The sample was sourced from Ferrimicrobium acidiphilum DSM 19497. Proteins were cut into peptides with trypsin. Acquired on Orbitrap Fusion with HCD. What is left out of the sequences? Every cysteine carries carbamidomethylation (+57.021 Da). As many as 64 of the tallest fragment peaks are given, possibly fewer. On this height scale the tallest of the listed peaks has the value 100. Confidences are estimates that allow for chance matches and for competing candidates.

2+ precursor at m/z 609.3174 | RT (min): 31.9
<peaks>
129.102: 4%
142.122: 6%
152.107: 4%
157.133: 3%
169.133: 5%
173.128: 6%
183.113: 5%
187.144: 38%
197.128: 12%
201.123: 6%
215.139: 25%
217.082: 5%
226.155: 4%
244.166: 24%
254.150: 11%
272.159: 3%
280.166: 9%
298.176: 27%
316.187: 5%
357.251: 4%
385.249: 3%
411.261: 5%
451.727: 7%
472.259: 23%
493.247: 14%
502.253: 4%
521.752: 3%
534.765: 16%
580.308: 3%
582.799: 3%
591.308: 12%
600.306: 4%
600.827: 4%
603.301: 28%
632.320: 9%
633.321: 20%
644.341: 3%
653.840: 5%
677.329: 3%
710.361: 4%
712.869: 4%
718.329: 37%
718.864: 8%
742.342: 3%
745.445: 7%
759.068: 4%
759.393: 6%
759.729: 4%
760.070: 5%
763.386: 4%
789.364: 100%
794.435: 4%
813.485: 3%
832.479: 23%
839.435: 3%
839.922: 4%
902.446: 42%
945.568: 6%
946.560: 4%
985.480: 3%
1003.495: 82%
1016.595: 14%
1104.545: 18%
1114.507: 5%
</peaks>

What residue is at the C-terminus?
K, that is, lysine.

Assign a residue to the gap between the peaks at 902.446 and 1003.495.
Gap of 101.049 observed, consistent with residue mass 101.048 for threonine (T).

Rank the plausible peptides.
LTTLADMPMPK
Confidence in the match: very strong, 99%

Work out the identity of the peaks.
129.102 is y1-18 | 187.144 is a2 | 197.128 is b2-18 | 215.139 is b2 | 226.155 is y2-18 | 244.166 is y2 | 298.176 is b3-18 | 316.187 is b3 | 411.261 is b4-18 | 451.727 is y8^2 | 472.259 is y4 | 493.247 is y9-18^2 | 502.253 is y9^2 | 600.306 is prec-18^2 | 603.301 is y5 | 718.329 is y6 | 789.364 is y7 | 902.446 is y8 | 985.480 is y9-18 | 1003.495 is y9 | 1104.545 is y10
Looks chimeric with: VTAISGDVLTLK, charge 2, m/z 608.86; its peaks: 201.123 is b2 | 272.159 is b3 | 745.445 is y7 | 832.479 is y8 | 945.568 is y9 | 1016.595 is y10